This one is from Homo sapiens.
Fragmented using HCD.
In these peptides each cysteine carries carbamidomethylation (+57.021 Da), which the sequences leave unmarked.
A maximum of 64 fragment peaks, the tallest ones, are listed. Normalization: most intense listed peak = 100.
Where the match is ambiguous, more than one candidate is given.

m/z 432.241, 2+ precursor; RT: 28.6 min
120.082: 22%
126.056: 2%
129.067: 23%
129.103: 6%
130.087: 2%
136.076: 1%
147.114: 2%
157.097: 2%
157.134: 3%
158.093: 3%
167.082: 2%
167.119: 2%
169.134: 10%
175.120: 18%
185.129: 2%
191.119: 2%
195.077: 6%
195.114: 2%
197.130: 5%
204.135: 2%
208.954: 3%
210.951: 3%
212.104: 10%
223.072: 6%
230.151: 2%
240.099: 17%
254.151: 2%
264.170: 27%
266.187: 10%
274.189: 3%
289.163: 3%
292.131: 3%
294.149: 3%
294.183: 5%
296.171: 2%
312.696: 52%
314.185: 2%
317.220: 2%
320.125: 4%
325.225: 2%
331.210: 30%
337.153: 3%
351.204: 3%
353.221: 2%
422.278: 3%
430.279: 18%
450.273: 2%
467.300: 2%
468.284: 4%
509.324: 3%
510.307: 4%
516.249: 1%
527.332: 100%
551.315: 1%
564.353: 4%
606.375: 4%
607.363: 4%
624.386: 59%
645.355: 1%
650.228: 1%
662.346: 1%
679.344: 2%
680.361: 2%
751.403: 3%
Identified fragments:
175.120	y1 +R
274.189	y2 +V
331.210	y3 +G
430.279	y4 +V
527.332	y5 +P
264.170	y5^2+
624.386	y6 +P
312.696	y6^2+
240.099	b2 +[-17.0265]-QQ
337.153	b3 +P
158.093	y1-NH3
314.185	y3-NH3
510.307	y5-NH3
607.363	y6-NH3
223.072	b2-NH3
320.125	b3-NH3
516.249	b5-NH3
212.104	a2
129.103	internal-VG-CO
157.097	internal-VG
167.119	internal-PP-CO
169.134	internal-PV-CO
195.114	internal-PP
197.130	internal-PV
254.151	internal-PVG
294.183	internal-PPV
351.204	internal-PPVG
353.221	internal-PVGV
450.273	internal-PPVGV
Hits: {"[-17.0265]-QQPPVGVR": "99%"}
Elemental formula: C38H62N12O11
Backbone bonds with an ion: 6 of 7
From protein: ATP-dependent RNA helicase DHX30 (DHX30, Q7L2E3)
Protein positions: 718-725